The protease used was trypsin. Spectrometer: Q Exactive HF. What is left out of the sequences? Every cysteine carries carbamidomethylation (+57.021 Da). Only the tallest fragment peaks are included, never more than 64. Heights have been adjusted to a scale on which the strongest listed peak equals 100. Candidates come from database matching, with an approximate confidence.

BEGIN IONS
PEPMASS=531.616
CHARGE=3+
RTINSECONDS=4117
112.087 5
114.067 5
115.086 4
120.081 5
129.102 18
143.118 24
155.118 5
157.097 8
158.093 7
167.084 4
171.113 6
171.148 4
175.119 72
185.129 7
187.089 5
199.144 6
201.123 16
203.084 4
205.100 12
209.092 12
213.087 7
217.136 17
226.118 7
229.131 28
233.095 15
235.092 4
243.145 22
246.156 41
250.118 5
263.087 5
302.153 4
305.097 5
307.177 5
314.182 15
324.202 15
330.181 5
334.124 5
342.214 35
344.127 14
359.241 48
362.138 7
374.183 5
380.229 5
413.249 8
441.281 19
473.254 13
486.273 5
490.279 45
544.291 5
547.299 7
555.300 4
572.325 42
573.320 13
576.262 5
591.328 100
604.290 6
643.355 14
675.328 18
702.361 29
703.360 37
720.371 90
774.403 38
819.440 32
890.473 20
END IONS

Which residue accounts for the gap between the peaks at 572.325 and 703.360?
Between the peaks lies a gap of 131.035, matching methionine (M), for which the residue mass is 131.040.

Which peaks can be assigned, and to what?
* 175.12 = y1
* 246.16 = y2
* 359.24 = y3
* 490.28 = y4
* 591.33 = y5
* 720.37 = y6
* 819.44 = y7
* 890.47 = y8
* 243.15 = b2
* 342.21 = b3
* 441.28 = b4
* 572.33 = b5
* 703.36 = b6
* 774.40 = b7
* 158.09 = y1-NH3
* 229.13 = y2-NH3
* 473.25 = y4-NH3
* 573.32 = y5-H2O
* 702.36 = y6-H2O
* 226.12 = b2-NH3
* 324.20 = b3-H2O
* 555.30 = b5-NH3
* 143.12 = internal AV-CO
* 171.11 = internal AV
* 171.15 = internal VV-CO
* 185.13 = internal IA
* 199.14 = internal VV
* 203.08 = internal MA
* 205.10 = internal TM-CO
* 233.10 = internal TM
* 235.09 = internal MM-CO
* 263.09 = internal MM
* 302.15 = internal MAV
* 334.12 = internal MMA
* 344.13 = internal ETM-H2O
* 362.14 = internal ETM
* 112.09 = immonium R-NH3

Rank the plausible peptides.
NKVVMMAVETMIAR, 99%

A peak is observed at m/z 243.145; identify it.
Ion: b2. m/z: 243.145. Corresponds to the first 2 residues (NK), charge 1+.